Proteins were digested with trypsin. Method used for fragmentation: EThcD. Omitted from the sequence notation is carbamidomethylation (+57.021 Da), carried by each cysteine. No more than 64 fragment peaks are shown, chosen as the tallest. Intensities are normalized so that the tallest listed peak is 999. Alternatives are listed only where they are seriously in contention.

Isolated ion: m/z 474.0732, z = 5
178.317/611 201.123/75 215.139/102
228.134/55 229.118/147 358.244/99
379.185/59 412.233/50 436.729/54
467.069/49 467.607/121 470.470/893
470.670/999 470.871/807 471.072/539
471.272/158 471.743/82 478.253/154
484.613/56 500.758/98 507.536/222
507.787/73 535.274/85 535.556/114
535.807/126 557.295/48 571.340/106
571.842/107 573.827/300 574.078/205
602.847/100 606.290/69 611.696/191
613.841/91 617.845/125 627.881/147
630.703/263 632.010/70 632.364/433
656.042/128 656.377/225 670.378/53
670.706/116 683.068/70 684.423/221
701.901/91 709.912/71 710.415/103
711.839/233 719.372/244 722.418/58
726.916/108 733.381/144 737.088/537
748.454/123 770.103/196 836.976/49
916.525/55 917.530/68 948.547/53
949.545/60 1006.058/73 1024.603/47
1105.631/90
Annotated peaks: internal TV 201.123, b2 228.134, internal ID 229.118, c3 358.244, z3 379.185, z8++ 436.729, prec-H2O^5 470.470, prec-NH3^5 470.670, prec-NH3^5 iso1 470.871, prec-NH3^5 iso2 471.072, prec-NH3^5 iso3 471.272, z4 478.253, z13+++ 484.613, z9++ 500.758, z5 535.274, z10++ 557.295, c10++ 571.340, c10++ iso1 571.842, c16+++ 611.696, z11++ 613.841, c11++ 627.881, c17+++ 630.703, z17+++ 632.364, y12++ 670.378, z18+++ 670.706, c12++ 684.423, c20+++ 737.088, c13++ 748.454, c8 916.525
Peptide candidates:
1. QVIDKPFAKPLLQTVHGVGYR, 99%
Modifications: none; Calculated mass: 2365.3270 Da; Precursor error: +1.1 ppm; Matched intensity: 60%; Bond coverage: 13 of 20; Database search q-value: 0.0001